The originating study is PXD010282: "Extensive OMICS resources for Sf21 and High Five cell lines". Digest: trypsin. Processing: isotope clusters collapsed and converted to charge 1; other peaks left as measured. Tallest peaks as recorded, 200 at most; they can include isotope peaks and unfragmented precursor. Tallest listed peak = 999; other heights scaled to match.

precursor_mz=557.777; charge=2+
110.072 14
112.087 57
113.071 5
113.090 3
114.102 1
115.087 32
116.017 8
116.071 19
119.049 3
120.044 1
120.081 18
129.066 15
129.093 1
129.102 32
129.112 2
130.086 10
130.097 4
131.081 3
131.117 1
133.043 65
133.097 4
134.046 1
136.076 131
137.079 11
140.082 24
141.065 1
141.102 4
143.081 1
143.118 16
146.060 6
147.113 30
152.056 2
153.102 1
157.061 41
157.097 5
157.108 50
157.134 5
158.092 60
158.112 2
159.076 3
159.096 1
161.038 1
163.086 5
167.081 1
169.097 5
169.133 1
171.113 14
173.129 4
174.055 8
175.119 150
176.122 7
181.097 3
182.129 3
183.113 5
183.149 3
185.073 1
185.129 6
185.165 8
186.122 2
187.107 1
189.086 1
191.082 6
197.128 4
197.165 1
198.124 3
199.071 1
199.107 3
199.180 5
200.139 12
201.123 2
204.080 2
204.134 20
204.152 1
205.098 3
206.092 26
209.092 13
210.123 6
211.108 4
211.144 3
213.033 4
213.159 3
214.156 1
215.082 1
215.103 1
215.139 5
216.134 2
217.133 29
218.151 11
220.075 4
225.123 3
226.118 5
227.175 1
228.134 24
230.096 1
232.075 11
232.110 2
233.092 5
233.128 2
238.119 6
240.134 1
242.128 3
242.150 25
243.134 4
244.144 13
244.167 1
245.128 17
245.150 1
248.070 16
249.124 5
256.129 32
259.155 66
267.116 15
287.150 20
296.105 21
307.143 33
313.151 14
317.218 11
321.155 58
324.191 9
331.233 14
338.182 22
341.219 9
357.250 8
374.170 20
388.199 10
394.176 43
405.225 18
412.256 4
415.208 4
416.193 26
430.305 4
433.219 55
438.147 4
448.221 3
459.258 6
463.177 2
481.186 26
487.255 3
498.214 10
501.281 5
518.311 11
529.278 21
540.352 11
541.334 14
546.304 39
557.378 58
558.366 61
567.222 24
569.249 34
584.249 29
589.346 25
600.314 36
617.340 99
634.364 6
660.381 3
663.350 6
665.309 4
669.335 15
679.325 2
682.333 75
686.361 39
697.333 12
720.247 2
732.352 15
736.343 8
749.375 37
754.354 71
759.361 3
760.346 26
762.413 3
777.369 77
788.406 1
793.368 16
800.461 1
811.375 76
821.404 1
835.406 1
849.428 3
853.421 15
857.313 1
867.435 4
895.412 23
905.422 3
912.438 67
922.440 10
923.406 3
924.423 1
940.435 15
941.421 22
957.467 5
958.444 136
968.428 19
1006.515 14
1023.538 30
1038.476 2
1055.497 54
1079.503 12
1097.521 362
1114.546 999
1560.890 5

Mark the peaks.
112.09	imm. R-NH3
113.09	imm. R-NH3 M+1
120.08	imm. F
129.11	a1
133.04	imm. C(cam)
134.05	imm. C(cam) M+1
136.08	imm. Y
137.08	imm. Y M+1
157.11	y1-H2O
158.09	y1-NH3
158.11	y1-H2O M+1
159.10	y1-NH3 M+1
175.12	y1
176.12	y1 M+1
287.15	b2-NH3
321.16	y2-NH3
338.18	y2
405.23	a3
415.21	b3-H2O
416.19	b3-NH3
433.22	b3
481.19	y3-NH3
498.21	y3
518.31	a4
529.28	b4-NH3
546.30	b4
569.25	y4
589.35	a5
600.31	b5-NH3
617.34	b5
665.31	y5-NH3
682.33	y5
749.38	a6
759.36	b6-H2O
760.35	b6-NH3
777.37	b6
793.37	y6-H2O
811.38	y6
912.44	a7
923.41	b7-NH3
940.44	b7
941.42	y7-NH3
958.44	y7
1114.55	prec

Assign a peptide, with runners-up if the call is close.
RFEIAC[Carbamidomethyl]YR
Confidence: near certain

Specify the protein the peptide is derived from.
Ribosome maturation protein SBDS (LOC118266753, A0A2H1W1J2, Spodoptera frugiperda), residues 27 to 34; number of other genes with the same peptide: 1.

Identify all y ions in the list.
y1, y2, y3, y4, y5, y6 and y7.